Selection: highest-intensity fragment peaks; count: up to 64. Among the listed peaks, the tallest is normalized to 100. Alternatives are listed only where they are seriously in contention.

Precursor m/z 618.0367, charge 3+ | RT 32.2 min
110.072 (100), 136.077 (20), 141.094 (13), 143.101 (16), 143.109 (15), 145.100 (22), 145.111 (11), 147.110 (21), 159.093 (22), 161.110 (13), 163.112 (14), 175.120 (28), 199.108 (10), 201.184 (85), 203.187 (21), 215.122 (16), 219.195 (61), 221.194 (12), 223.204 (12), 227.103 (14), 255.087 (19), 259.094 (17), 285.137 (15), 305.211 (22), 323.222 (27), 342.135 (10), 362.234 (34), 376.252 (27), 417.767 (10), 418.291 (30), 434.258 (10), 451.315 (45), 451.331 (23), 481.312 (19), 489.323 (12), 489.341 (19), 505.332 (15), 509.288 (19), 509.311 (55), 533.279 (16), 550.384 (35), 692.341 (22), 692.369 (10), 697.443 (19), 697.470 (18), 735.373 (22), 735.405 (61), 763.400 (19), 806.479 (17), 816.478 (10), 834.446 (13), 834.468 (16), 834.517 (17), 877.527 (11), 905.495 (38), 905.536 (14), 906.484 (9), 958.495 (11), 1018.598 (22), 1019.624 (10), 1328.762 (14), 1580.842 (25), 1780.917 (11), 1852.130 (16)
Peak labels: 451.315 = y1; 550.384 = y2; 697.443 = y3; 834.517 = y4; 417.767 = y4 2+; 362.234 = b1; 509.311 = b2; 735.405 = b4; 834.468 = b5; 905.495 = b6; 1018.598 = b7; 481.312 = a2; 806.479 = a5; 110.072 = Imm-H; 305.211 = intact tag
Top candidate: (itraq8)-GFPEVALHFVK(itraq8) (very high)
Modified residues: an iTRAQ 8-plex tag on the N-terminus and an iTRAQ 8-plex tag on K11; Chemical formula: C75[13C]14H138N20[15N]2O20; Precursor error: +0.8 ppm; Cleavages seen: 9 of 10; Neutral mass: 1851.088 Da

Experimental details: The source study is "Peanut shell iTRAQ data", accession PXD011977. This one is from Arachis hypogaea. Conditions of this sample: run type: fraction series; material: shell; extract: high-pH reversed-phase peptide fraction; itraq channels: mixed treatment conditions. Cleaved with trypsin. Acquisition instrument: TripleTOF 5600.